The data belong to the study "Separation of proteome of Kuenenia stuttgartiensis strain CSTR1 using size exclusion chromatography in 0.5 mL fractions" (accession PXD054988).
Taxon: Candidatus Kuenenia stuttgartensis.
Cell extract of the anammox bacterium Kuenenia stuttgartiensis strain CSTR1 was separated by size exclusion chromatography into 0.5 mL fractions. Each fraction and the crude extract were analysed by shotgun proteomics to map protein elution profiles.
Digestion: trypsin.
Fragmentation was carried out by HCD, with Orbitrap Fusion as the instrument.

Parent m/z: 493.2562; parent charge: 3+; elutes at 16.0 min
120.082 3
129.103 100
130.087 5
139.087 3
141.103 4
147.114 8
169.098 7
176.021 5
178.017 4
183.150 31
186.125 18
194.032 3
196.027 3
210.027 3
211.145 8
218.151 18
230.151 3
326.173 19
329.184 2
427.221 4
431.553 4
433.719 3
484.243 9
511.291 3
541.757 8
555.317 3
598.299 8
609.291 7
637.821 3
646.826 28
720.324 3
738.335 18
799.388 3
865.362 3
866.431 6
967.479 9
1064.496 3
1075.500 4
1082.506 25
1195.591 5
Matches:
1) GKPIDTKEDFEAK [99%]
Modified residues: none
Elemental formula: C65H104N16O23
Calculated monoisotopic mass: 1476.7460 Da
Precursor error: +0.5 ppm
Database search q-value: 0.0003
From protein: ATP synthase subunit beta (atpD, Q1Q3H0)
Position in protein: 101-113
Protein's organism: Kuenenia stuttgartiensis
Observed mass: 1476.747 Da
Order not shown by the fragments: G1-K2, D9-E11
Fragment assignments: 120.082 [F immonium]; 129.103 [y1-H2O]; 130.087 [y1-NH3]; 147.114 [y1]; 169.098 [b2-NH3]; 183.150 [internal PI-CO]; 186.125 [b2]; 211.145 [internal PI]; 218.151 [y2]; 230.151 [internal TK]; 326.173 [internal PID]; 329.184 [y3-H2O]; 427.221 [internal PIDT]; 431.553 [y11^3]; 433.719 [y7^2]; 484.243 [y8^2]; 511.291 [b5]; 541.757 [y9^2]; 555.317 [internal PIDTK]; 598.299 [y10^2]; 609.291 [y5]; 637.821 [y11-H2O^2]; 646.826 [y11^2]; 720.324 [y6-H2O]; 738.335 [y6]; 866.431 [y7]; 967.479 [y8]; 1064.496 [y9-H2O]; 1082.506 [y9]; 1195.591 [y10]